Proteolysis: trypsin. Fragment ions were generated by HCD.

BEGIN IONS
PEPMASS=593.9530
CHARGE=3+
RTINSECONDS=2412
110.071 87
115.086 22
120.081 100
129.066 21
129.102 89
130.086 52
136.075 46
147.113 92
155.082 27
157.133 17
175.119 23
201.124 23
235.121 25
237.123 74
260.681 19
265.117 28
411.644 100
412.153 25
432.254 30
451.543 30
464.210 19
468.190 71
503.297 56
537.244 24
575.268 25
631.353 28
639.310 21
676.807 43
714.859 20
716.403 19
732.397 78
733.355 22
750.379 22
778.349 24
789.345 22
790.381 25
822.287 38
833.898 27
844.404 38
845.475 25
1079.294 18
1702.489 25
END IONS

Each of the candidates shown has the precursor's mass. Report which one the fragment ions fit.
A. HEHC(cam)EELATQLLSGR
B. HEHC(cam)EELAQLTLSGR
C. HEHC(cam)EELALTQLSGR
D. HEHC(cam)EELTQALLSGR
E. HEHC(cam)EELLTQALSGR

It's E: HEHC(cam)EELLTQALSGR. Matching b and y ions: 6 for A, 6 for B, 6 for C, 6 for D and 9 for E.

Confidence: 0.99
Matched peaks:
175.119,y(1)
432.254,y(4)
503.297,y(5)
631.353,y(6)
732.397,y(7)
845.475,y(8)
822.287,b(6)
411.644,b(6)^2+
468.190,b(7)^2+
110.071,immonium H